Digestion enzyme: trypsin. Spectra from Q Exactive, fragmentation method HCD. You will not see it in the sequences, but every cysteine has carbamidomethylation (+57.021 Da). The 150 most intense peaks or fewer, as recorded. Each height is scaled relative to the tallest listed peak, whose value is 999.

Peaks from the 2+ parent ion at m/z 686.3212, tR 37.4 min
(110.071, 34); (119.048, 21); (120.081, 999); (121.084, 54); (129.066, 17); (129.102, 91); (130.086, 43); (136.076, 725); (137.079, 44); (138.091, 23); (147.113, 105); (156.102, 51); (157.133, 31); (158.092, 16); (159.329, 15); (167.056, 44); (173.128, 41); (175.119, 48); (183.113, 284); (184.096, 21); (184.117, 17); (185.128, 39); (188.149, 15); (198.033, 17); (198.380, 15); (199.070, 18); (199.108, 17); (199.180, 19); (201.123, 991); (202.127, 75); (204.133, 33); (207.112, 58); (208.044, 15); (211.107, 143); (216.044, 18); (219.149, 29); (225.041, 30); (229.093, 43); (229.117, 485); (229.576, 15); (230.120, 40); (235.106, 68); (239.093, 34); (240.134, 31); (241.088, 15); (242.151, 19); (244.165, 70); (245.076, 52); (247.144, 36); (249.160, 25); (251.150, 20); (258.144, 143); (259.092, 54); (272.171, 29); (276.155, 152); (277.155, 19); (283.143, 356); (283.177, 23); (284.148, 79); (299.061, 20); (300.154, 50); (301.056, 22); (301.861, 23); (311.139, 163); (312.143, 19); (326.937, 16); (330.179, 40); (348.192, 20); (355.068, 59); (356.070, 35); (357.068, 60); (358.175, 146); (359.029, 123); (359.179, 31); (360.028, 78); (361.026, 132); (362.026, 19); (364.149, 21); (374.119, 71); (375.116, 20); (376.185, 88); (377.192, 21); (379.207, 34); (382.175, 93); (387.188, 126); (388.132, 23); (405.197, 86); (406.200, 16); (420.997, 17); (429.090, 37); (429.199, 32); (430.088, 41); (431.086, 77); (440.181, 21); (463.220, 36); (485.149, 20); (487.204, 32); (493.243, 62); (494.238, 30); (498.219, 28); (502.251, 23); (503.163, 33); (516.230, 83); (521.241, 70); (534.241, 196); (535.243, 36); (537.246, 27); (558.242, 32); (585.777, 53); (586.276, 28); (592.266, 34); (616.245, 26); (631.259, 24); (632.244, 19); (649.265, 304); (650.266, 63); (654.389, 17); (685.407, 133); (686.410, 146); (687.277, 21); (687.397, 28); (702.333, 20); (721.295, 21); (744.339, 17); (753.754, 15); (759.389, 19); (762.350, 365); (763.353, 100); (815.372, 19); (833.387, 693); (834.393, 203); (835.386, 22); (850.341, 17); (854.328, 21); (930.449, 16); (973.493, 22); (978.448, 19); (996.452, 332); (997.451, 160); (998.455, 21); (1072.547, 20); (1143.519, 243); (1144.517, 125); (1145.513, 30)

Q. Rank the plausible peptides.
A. EVFYALDEEEK
Chance of being right: 0.99
Next best: none in contention

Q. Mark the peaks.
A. imm. F 120.081, imm. F+i 121.084, y1-H2O 129.102, y1-NH3 130.086, imm. Y 136.076, imm. Y+i 137.079, y1 147.113, int. AL-CO 157.133, int. AL 185.128, a2 201.123, a2+i 202.127, int. YA-CO 207.112, b2-H2O 211.107, int. VF-CO 219.149, b2 229.117, b2+i 230.120, int. YA 235.106, int. DE 245.076, int. VF 247.144, y2-H2O 258.144, int. EE 259.092, y2 276.155, int. FY-CO 283.143, int. FY-CO+i 284.148, int. ALD 300.154, int. FY 311.139, int. FY+i 312.143, a3 348.192, b3-H2O 358.175, b3-H2O+i 359.179, int. DEE 374.119, b3 376.185, b3+i 377.192, int. FYA 382.175, y3-H2O 387.188, int. EEE 388.132, y3 405.197, y3+i 406.200, int. ALDE 429.199, int. YALD 463.220, int. LDEE 487.204, int. DEEE 503.163, y4-H2O 516.230, b4-H2O 521.241, y4 534.241, y4+i 535.243, y5-H2O 631.259, y5-NH3 632.244, y5 649.265, y5+i 650.266, y6-H2O 744.339, y6 762.350, y6+i 763.353, y7-H2O 815.372, y7 833.387, y7+i 834.393, y8-H2O 978.448, y8 996.452, y8+i 997.451, y8+2i 998.455, y9 1143.519, y9+i 1144.517, y9+2i 1145.513

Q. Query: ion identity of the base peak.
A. What appears at m/z 120.081 is imm. F, namely the immonium ion of phenylalanine.

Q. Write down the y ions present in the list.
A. y1, y2, y3, y4, y5, y6, y7, y8 and y9.

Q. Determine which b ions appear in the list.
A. b2 and b3.

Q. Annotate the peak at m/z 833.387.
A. m/z 833.387, ion y7, the last 7 residues (ALDEEEK), charge 1+.